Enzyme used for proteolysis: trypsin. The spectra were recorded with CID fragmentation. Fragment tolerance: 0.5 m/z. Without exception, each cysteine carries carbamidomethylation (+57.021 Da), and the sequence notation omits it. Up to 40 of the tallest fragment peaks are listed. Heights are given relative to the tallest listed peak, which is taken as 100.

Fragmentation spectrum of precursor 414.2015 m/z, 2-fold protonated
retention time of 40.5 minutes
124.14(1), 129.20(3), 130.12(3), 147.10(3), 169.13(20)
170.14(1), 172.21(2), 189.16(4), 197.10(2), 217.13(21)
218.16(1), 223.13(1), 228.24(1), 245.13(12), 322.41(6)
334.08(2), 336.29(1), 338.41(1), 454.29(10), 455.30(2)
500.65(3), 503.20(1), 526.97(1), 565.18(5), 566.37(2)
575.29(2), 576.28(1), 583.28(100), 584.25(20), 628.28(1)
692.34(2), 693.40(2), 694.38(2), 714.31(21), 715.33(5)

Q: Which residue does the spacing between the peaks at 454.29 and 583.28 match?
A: Spacing 128.99 -> glutamate (E), residue mass 129.04.

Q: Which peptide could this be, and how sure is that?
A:
1. LMESGYK | very high

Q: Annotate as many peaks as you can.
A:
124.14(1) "unassigned", 129.20(3) "y1-H2O+", 130.12(3) "y1-NH3+", 147.10(3) "y1+", 169.13(20) "unassigned"
170.14(1) "unassigned", 172.21(2) "unassigned", 189.16(4) "unassigned", 197.10(2) "unassigned", 217.13(21) "a2+"
218.16(1) "unassigned", 223.13(1) "unassigned", 228.24(1) "unassigned", 245.13(12) "b2+", 322.41(6) "unassigned"
334.08(2) "unassigned", 336.29(1) "unassigned", 338.41(1) "unassigned", 454.29(10) "y4+", 455.30(2) "y4+ iso1"
500.65(3) "unassigned", 503.20(1) "unassigned", 526.97(1) "unassigned", 565.18(5) "y5-H2O+", 566.37(2) "y5-H2O+ iso1"
575.29(2) "unassigned", 576.28(1) "unassigned", 583.28(100) "y5+", 584.25(20) "y5+ iso1", 628.28(1) "unassigned"
692.34(2) "unassigned", 693.40(2) "unassigned", 694.38(2) "unassigned", 714.31(21) "y6+", 715.33(5) "y6+ iso1"

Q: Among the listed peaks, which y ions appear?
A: y1, y4, y5 and y6.

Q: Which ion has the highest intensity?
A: At m/z 583.28: y5+, corresponding to the last 5 residues (ESGYK), charge 1+.